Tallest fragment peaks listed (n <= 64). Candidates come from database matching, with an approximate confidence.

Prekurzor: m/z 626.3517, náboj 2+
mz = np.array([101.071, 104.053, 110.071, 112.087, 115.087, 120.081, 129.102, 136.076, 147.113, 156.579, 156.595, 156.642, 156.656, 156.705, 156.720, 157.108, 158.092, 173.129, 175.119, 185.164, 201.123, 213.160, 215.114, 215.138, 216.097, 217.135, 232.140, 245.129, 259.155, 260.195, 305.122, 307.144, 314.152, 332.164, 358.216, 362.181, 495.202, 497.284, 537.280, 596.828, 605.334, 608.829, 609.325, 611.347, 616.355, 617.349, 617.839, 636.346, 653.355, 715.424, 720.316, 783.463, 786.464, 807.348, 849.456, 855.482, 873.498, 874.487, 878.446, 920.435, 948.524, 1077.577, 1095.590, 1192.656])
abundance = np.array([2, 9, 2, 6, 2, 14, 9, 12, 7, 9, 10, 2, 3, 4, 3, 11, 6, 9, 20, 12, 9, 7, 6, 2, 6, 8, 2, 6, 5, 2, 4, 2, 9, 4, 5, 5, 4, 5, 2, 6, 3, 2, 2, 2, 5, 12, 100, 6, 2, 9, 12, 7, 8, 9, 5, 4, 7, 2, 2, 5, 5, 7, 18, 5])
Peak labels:
175.119: y1
232.140: y2
537.280: y5
636.346: y6
849.456: y8
948.524: y9
1095.590: y10
616.355: b5
715.424: b6
358.216: b6++
786.464: b7
873.498: b8
1077.577: b10
157.108: y1-H2O
158.092: y1-NH3
215.114: y2-NH3
362.181: y3-NH3
855.482: b8-H2O
617.349: parent-H2O++
617.839: parent-NH3++
112.087: immonium R-NH3
120.081: immonium F
Possible sequences: {"RFVNVVASFGR": 0.99}
PTMs: none | Chemical formula: C57H90N18O14 | Source protein: Ubiquitin-like domain-containing protein (PSYICH_LOCUS6003, A0A9P0CRT9) | Taxon: Psylliodes chrysocephalus | Measured neutral mass: 1250.689 Da | Stretches of unproven order: N4-V5
Further peaks fit a co-eluting peptide: LSMLSPQGMC[+57.0215]K (2+, m/z 626.30): y1 147.113, b2 201.123, y2 307.144, b3 332.164, y4 495.202, y6 720.316, y7 807.348, y8 920.435

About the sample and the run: The biological source of the sample is Psylliodes chrysocephalus. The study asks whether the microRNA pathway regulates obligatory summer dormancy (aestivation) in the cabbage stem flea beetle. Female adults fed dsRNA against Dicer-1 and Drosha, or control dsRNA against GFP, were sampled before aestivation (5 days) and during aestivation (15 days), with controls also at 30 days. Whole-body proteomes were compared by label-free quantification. Recorded for this sample: material: whole body, adult females (pool of 4). The peptides result from digestion with trypsin. Spectra were acquired by HCD fragmentation; the instrument was Q Exactive.